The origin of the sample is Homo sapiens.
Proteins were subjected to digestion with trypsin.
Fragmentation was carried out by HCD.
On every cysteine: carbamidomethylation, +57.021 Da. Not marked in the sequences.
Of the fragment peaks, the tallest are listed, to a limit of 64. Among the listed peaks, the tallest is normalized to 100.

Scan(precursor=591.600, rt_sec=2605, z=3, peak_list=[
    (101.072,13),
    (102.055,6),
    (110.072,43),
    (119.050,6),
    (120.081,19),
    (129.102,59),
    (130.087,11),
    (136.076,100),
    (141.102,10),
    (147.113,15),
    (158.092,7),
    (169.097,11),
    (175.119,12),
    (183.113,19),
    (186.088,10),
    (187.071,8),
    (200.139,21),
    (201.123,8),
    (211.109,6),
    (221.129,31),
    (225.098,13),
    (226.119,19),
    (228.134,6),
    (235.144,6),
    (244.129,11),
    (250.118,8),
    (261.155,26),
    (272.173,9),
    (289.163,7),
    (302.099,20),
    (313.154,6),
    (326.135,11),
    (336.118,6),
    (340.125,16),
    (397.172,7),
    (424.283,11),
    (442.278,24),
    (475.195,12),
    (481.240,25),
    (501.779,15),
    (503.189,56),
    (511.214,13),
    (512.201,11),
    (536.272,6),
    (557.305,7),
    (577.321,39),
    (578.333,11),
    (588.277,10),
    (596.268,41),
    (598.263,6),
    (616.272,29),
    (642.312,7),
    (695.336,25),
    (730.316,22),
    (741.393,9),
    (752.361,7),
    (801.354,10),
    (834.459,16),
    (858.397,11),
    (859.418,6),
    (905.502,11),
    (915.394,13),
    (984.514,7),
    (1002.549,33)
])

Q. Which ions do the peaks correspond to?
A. {"147.113": "y1", "261.155": "y2", "481.240": "y4", "596.268": "y5", "695.336": "y6", "858.397": "y7", "225.098": "b2", "340.125": "b3", "503.189": "b4", "616.272": "b5", "730.316": "b6", "801.354": "b7", "915.394": "b8", "129.102": "y1-H2O", "130.087": "y1-NH3", "244.129": "y2-NH3", "598.263": "b5-H2O", "475.195": "a4", "588.277": "a5", "158.092": "NA-CO internal", "186.088": "NA internal", "200.139": "IN-CO internal", "228.134": "IN internal", "336.118": "DGY internal", "110.072": "immonium H", "136.076": "immonium Y"}

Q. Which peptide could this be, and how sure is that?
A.
#1 HSDYINANYVDGYNK | secure